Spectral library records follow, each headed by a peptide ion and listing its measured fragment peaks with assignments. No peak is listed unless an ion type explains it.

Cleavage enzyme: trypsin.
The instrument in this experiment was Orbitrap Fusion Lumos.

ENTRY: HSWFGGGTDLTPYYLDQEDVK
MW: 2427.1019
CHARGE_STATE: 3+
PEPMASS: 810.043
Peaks
945.382/100 = b9
1269.596/92 = y10
1009.477/59 = y8
233.128/46 = int PY-CO
261.123/42 = int PY
846.418/39 = y7
246.180/37 = y2
733.335/33 = y6
1172.551/32 = y9
225.097/31 = b2
1058.464/29 = b10
927.373/29 = b9-H2O
1141.496/26 = b20++
424.183/23 = int PYY
1159.512/21 = b11
558.244/18 = b4
159.091/17 = imm W
201.122/16 = int DL-CO
215.138/15 = int LT
490.251/14 = y4
1030.475/14 = a10
229.117/12 = int DL
197.127/12 = int LT-H2O
635.807/12 = y10++ M+1
635.303/12 = y10++
244.092/12 = int DQ
411.176/11 = b3
780.350/11 = int PYYLDQ
830.356/11 = b8
716.311/11 = y6-NH3
488.163/10 = int DQED
615.261/10 = b5
216.097/10 = int GGT
729.308/10 = b7
$$$$
How sure: 99%

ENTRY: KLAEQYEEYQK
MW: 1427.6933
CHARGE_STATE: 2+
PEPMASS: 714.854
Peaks
129.102/100 = y1-H2O
1187.519/41 = y9
136.075/32 = imm Y
991.470/29 = b8
147.112/26 = y1
859.385/22 = y6
1154.537/21 = b9
438.236/21 = y3
258.144/18 = y2-NH3
1116.469/18 = y8
696.320/16 = y5
567.276/15 = y4
224.176/13 = b2-H2O
706.340/13 = prec-NH3++
130.086/12 = y1-NH3
1170.488/12 = y9-NH3
862.436/10 = b7
733.392/10 = b6
257.161/10 = y2-H2O
292.130/9 = int QY
329.143/8 = int AEQ
$$$$
How sure: 99%

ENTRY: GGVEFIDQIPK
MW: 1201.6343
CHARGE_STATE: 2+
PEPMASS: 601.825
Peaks
244.166/100 = y2
129.102/73 = y1-H2O
860.490/54 = y7
147.113/51 = y1
989.536/50 = y8
120.080/50 = imm F
713.420/42 = y6
214.119/35 = b3
315.167/27 = a4
357.177/24 = int IDQ
130.086/24 = y1-NH3
504.246/21 = int FIDQ
343.161/15 = b4
357.251/15 = y3
226.155/15 = y2-H2O
186.124/14 = a3
$$$$
How sure: 99%

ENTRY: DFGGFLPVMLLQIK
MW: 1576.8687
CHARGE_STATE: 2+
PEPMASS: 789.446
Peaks
941.585/100 = y8
235.108/54 = a2
377.144/31 = b4
682.393/30 = int PVMLLQ
554.335/29 = int PVMLL
1054.666/26 = y9
328.169/24 = int PVM
147.113/23 = y1
496.220/23 = a5
745.463/22 = y6
441.253/21 = int LPVM
501.332/18 = y4
263.102/18 = b2
524.214/17 = b5
262.119/15 = int FGG
320.124/15 = b3
1315.783/12 = y12
388.258/12 = y3
310.213/10 = int LPV
471.296/10 = y8++
260.196/10 = y2
358.216/9 = int MLL
370.248/8 = y3-H2O
$$$$
How sure: 99%

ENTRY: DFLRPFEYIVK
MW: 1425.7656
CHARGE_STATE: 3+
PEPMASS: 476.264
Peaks
235.108/100 = a2
147.113/36 = y1
582.843/35 = y9++
136.075/24 = imm Y
246.181/22 = y2
129.102/22 = y1-H2O
130.086/18 = y1-NH3
263.103/8 = b2
522.330/7 = y4
895.500/7 = y7
359.267/5 = y3
905.466/5 = b7
651.365/5 = y5
228.170/4 = y2-H2O
526.299/4 = y8++
270.192/4 = int LR
277.155/3 = int YI
374.173/3 = int PFE
245.127/3 = int PF
$$$$
How sure: 99%